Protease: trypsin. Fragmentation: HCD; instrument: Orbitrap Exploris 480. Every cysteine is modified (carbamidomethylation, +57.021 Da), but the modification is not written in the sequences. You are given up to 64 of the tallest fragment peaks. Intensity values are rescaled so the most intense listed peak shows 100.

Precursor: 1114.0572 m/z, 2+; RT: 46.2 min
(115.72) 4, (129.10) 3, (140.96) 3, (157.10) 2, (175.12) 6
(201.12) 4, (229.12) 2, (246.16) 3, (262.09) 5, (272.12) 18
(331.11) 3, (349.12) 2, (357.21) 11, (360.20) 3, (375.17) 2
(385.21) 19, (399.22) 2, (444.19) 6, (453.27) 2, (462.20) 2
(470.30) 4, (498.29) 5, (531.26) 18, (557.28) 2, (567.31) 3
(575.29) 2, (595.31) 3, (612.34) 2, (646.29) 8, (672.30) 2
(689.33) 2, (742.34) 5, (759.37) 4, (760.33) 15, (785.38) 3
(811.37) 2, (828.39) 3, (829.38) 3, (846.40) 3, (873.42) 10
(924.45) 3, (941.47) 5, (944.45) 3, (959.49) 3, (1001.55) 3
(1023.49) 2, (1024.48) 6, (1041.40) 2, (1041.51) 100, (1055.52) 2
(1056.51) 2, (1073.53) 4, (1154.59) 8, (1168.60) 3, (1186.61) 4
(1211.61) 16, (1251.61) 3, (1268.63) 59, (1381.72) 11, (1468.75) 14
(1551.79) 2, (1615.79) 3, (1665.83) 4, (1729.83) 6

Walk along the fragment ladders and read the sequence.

From precursor m/z 1114.0572 and charge 2+, the neutral mass comes to 2226.100 Da.

Stepping through the y ions from the C-terminus, beginning from water plus a proton (19.018):
y1 175.12: +156.10 = R
y2 246.16: +71.04 = A
y3 360.20: +114.04 = N
y5 531.26: +171.06 = perhaps G + N (order unknown)
y6 646.29: +115.03 = D
y7 760.33: +114.04 = N
y8 873.42: +113.09 = L/I
y9 944.45: +71.03 = A
y10 1041.51: +97.06 = P
y11 1154.59: +113.08 = L/I
y12 1211.61: +57.02 = G
y13 1268.63: +57.02 = G
y14 1381.72: +113.09 = L/I
y15 1468.75: +87.03 = S
y16 1615.79: +147.04 = M(+15.99)
y17 1729.83: +114.04 = N
From: last y ion; to: whole peptide (MH+); difference: 497.28 = a gap of unknown composition

b series, N-terminal end first, starting from the mass of a proton (1.007):
b? 157.10: +156.09 = perhaps R, or G + V (order unknown)
b? 272.12: +115.02 = D
b? 385.21: +113.09 = L/I
b? 498.29: +113.08 = L/I
b? 612.34: +114.05 = N
b? 759.37: +147.03 = M(+15.99)
b? 846.40: +87.03 = S
b? 959.49: +113.09 = L/I
b? 1073.53: +114.04 = perhaps N, or G + G
b? 1186.61: +113.08 = L/I

Combined: [gap 156.09]DLLNM(+15.99)SLGGLPALND[gap 171.06]NAR. These steps give only the mass of each gap. L = Leu or Ile.

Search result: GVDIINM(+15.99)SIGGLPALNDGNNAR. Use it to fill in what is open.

GV accounts for the 156.09 gap (calc. 156.090).
GN accounts for the 171.06 gap (calc. 171.064).
The whole peptide comes to 2226.106 Da, against 2226.100 measured.

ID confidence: 99%
Explained peaks:
ion	m/z
a2	129.10
b2	157.10
y1	175.12
internal SI	201.12
internal DI	229.12
y2	246.16
internal NM(+15.99)	262.09
b3	272.12
internal NM(+15.99)S-H2O	331.11
internal NM(+15.99)S	349.12
a4	357.21
y3	360.20
internal INM(+15.99)	375.17
b4	385.21
internal INM(+15.99)S	462.20
a5	470.30
b5	498.29
y5	531.26
b6-NH3	595.31
b6	612.34
y6	646.29
b7-NH3	742.34
b7	759.37
y7	760.33
b8-H2O	828.39
b8-NH3	829.38
b8	846.40
y8	873.42
b9-H2O	941.47
y9	944.45
b9	959.49
y10-H2O	1023.49
y10-NH3	1024.48
y10	1041.51
b11-H2O	1055.52
b11-NH3	1056.51
b11	1073.53
y11	1154.59
b12-H2O	1168.60
b12	1186.61
y12	1211.61
y13-NH3	1251.61
y13	1268.63
y14	1381.72
y15	1468.75
y16-CH4SO	1551.79
y16	1615.79
y17-CH4SO	1665.83
y17	1729.83